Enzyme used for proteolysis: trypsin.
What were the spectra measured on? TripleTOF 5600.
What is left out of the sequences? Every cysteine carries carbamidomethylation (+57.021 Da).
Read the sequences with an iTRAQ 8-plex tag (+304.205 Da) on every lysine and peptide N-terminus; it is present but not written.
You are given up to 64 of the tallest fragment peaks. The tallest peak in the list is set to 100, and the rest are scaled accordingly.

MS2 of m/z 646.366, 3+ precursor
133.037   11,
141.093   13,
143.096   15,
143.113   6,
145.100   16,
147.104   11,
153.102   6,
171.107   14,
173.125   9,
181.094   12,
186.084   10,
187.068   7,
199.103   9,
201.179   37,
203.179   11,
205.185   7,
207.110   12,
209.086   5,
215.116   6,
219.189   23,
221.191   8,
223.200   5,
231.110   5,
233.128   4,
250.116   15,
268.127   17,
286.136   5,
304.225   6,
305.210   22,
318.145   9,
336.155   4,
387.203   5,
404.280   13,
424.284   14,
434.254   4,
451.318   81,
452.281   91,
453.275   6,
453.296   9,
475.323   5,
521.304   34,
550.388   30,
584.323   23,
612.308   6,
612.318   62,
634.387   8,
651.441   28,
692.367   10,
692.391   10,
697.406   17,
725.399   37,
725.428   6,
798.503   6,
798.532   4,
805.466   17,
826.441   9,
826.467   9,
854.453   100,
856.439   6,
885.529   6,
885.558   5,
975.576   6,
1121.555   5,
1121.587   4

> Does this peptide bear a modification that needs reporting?
No.

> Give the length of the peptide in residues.
11 amino acid residues.

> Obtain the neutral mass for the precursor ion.
1936.076 Da, where the mass equals 3 times (m/z − 1.00728).

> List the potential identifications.
FCLEPTSFTVK
Confidence: 99%
Other possibilities: none in contention

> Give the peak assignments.
tag ion at 305.210 | int(TSF-H2O) at 318.145 | int(TSF) at 336.155 | a1+ at 424.284 | y1+ at 451.318 | b1+ at 452.281 | y2+ at 550.388 | a2+ at 584.323 | b2+ at 612.308 | y3+ at 651.441 | a3+ at 697.406 | b3+ at 725.399 | y4+ at 798.503 | a4+ at 826.441 | b4+ at 854.453 | y5+ at 885.529 | b7-H2O+ at 1121.555

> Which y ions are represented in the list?
y1, y2, y3, y4 and y5.

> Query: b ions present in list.
b1, b2, b3 and b4.

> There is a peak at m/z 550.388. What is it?
It is y2+ at m/z 550.388: the last 2 residues (VK), charge 1+.